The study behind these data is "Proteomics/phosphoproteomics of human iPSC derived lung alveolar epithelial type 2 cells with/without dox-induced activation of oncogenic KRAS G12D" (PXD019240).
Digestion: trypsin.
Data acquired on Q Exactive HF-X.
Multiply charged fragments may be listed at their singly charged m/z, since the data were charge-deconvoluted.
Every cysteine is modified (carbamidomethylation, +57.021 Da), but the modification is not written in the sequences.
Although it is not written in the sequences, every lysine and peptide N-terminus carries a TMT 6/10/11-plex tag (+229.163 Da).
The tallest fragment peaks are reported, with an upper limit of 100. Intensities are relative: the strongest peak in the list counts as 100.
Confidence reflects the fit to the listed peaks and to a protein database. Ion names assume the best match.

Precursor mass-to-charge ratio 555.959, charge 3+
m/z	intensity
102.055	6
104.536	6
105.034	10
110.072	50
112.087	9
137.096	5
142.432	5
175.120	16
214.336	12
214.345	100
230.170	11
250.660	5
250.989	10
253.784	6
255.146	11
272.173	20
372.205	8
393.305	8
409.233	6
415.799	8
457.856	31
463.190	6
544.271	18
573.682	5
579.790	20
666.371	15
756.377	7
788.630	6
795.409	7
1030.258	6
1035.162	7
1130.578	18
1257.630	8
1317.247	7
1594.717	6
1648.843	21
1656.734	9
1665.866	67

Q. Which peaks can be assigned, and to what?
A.
175.120	y1 +R
272.173	y2 +P
409.233	y3 +H
666.371	y6 +SAV
795.409	y7 +E
250.660	b2 2+ +NR
372.205	b4 2+ +NE
544.271	b7 2+ +QES
579.790	b8 2+ +A
1257.630	b9 +V
255.146	y2-NH3
1665.866	precursor
102.055	immonium E
110.072	immonium H
112.087	immonium R-NH3
230.170	whole tag

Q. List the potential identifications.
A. NRNEQESAVHPR
Chance of being right: 0.99